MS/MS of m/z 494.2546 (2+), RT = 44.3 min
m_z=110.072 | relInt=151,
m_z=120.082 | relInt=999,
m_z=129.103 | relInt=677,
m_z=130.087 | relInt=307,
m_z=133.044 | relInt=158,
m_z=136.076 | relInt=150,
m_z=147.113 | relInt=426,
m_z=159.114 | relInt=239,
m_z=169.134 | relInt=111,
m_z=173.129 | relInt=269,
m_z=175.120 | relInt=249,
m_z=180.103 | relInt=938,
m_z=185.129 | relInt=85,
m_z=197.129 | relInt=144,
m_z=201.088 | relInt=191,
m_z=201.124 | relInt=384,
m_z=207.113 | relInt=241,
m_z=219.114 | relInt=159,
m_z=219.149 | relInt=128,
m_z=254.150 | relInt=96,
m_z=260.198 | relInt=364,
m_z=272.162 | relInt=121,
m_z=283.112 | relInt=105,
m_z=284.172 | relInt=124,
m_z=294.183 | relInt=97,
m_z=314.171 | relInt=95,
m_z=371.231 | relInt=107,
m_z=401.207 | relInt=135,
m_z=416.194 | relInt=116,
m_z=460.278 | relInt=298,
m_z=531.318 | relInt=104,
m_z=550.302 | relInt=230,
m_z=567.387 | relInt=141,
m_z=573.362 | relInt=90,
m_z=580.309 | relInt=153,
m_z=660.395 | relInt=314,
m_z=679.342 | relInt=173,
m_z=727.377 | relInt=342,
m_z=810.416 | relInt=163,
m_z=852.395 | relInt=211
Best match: LM[Oxidation]FANTFK
Estimated confidence: very strong
Alternatives: none
Calculated monoisotopic mass: 986.4895 Da | Bonds covered: 4 of 7 | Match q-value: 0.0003 | Measured neutral mass: 986.495 Da | Stretches of unproven order: L1-M2, A4-T6
Peak assignments: y(1) at 147.113 | y(2) at 294.183 | y(5) at 580.309 | y(6) at 727.377 | y(1)-H2O at 129.103 | y(1)-NH3 at 130.087 | y(7)-CH4SO at 810.416 | b(2)-CH4SO at 197.129 | immonium F at 120.082

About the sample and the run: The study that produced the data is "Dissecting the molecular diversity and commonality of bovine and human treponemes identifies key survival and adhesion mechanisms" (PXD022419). Sample conditions: organism: Treponema sp. T19; material: cell pellet. The proteins were cleaved with trypsin. The mass spectrometer was Q Exactive.